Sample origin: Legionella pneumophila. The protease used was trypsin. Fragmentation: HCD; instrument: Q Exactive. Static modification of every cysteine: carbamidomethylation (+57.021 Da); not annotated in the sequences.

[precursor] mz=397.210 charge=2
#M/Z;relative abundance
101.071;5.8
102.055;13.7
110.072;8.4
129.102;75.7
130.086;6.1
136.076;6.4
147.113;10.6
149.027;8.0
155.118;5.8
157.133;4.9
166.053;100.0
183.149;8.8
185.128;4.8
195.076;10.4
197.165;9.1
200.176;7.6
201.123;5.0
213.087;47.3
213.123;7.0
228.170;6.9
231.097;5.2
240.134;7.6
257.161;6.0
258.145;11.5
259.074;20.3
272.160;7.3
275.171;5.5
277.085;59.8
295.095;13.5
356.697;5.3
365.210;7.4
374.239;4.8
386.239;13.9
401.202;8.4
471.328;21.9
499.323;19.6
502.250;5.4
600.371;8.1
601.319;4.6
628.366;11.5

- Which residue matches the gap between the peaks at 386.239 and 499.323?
  The peaks are 113.084 apart, matching leucine or isoleucine (L/I) with residue mass 113.084.

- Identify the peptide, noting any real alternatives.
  {"KVSAIEM[Oxidation]": "very strong"}

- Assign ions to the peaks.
  166.053 y(1); 295.095 y(2); 228.170 b(2); 386.239 b(4); 499.323 b(5); 628.366 b(6); 231.097 y(2)-CH4SO; 277.085 y(2)-H2O; 502.250 y(5)-CH4SO; 601.319 y(6)-CH4SO; 200.176 a(2); 471.328 a(5); 600.371 a(6); 365.210 p-CH4SO(2+); 240.134 int(VSA-H2O); 258.145 int(VSA); 272.160 int(SAI); 401.202 int(SAIE); 102.055 Imm-E

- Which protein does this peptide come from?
  DotF (dotF, O54615), residues 127 to 133 (not unique: other genes encoding it, 2).

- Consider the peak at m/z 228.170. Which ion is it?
  The ion b(2) accounts for m/z 228.170: the first 2 residues (KV), charge 1+.

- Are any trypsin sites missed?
  1, namely after K1.